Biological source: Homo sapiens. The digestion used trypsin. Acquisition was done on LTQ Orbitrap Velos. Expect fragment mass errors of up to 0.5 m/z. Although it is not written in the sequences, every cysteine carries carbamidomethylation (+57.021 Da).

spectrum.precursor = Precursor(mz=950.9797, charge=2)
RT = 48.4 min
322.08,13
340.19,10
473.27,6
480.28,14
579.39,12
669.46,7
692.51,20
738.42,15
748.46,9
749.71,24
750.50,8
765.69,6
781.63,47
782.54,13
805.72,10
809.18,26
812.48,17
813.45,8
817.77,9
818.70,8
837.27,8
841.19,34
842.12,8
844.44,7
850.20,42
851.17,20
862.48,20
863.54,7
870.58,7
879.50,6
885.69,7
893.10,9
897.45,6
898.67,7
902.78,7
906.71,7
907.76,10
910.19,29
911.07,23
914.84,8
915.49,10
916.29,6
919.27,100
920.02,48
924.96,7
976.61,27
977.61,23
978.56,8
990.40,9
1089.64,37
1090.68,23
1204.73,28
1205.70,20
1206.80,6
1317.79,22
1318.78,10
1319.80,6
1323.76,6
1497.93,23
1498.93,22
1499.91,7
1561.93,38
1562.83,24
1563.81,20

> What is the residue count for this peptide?
17 residues long.

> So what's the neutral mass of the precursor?
Computed: 1899.945 Da. Method: (m/z − 1.00728) × 2.

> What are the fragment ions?
322.08 → b3-H2O
340.19 → b3
480.28 → y4
579.39 → y5
669.46 → a6
692.51 → y6
781.63 → y14²⁺
805.72 → y7
812.48 → b7
813.45 → b7+i
841.19 → y15-H2O²⁺
844.44 → y8-H2O
850.20 → y15²⁺
862.48 → y8
863.54 → y8+i
897.45 → a8
898.67 → y16-H2O²⁺
907.76 → y16²⁺
976.61 → y9
1089.64 → y10
1090.68 → y10+i
1204.73 → y11
1205.70 → y11+i
1317.79 → y12
1318.78 → y12+i
1561.93 → y14
1562.83 → y14+i

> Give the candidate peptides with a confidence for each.
SDHPM[Oxidation]IDINGIIVFGTR (very strong, 99%)

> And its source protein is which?
Collagen alpha-1(V) chain (COL5A1, P20908), residues 194 to 210.

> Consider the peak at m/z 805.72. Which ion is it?
m/z: 805.72 | Ion: y7 | Description: the last 7 residues (IIVFGTR), charge 1+

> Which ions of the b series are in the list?
b3 and b7.